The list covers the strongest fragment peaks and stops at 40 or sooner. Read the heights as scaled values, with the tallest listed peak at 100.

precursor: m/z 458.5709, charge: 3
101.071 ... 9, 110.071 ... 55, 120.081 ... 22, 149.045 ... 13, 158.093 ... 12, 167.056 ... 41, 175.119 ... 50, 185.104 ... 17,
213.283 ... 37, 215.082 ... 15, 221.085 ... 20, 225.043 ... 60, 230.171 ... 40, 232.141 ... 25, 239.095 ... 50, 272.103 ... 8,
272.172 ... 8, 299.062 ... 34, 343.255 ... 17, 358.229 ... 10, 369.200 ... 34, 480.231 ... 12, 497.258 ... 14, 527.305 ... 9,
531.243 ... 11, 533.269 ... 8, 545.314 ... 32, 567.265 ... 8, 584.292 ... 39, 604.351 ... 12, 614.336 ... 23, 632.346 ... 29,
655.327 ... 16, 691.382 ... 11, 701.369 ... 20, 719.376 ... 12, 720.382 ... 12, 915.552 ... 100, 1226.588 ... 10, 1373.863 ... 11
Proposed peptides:
* (tmt)-IDSSSASQHGR	99%
Modifications: a TMT 6/10/11-plex tag on the N-terminus | Chemical formula: C52[13C]4H93N18[15N]O21 | Monoisotopic mass: 1372.6898 Da | Precursor error: +0.8 ppm | Intensity explained: 51% | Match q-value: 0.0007 | Neutral mass: 1372.691 Da
Annotated peaks:
immonium H 110.071
y1 175.119
intact tag 230.171
y5 584.292
y3 369.200
b3 545.314
b4 632.346
y2 232.141
b4-H2O 614.336
b5-H2O 701.369
b1 343.255
y3++ 185.104
y6 655.327
y4 497.258
a4 604.351
y1-NH3 158.093
y4-NH3 480.231
b5 719.376
a5 691.382
immonium Q 101.071
b3-H2O 527.305
y5-NH3 567.265

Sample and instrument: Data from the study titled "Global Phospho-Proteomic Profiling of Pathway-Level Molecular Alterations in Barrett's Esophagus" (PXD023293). Sampled organism(s): Homo sapiens. The sample: material: esophageal biopsy; multiplexed: Barrett's esophagus, paired adjacent normal and non-Barrett's control biopsies. Peptides were produced with trypsin as the protease. The instrument in this experiment was Q Exactive HF-X. Processing: isotope clusters collapsed and converted to charge 1; other peaks left as measured.